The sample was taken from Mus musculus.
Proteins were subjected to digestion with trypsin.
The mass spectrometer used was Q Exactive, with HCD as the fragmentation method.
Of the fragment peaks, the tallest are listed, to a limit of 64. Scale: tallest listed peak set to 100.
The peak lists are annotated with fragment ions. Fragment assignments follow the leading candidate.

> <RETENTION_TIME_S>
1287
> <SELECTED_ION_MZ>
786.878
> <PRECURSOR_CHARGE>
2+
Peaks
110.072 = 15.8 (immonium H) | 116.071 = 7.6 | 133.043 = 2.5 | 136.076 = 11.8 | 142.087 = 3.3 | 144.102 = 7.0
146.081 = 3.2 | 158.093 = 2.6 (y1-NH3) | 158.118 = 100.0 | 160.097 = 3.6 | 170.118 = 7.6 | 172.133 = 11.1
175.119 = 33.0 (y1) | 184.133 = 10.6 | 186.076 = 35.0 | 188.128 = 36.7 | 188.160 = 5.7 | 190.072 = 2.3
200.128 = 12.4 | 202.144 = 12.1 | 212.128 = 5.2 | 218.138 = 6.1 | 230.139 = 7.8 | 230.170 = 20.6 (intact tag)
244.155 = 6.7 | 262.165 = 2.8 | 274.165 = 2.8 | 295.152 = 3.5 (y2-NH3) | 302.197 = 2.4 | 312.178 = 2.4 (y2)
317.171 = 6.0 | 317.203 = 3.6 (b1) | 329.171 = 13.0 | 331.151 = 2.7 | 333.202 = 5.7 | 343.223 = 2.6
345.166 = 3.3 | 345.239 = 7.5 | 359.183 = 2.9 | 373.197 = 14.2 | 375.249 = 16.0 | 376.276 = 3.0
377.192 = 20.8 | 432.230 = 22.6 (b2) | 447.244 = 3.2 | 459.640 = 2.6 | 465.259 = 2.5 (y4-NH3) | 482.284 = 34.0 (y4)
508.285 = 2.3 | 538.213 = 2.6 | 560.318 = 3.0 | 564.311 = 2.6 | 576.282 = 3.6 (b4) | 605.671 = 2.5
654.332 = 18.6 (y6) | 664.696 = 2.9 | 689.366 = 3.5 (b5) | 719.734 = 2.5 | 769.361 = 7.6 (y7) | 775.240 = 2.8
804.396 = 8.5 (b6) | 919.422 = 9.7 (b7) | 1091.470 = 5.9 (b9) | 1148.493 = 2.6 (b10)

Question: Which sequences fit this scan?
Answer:
#1 (tmt)-SDGSLDDGDGIHR 99%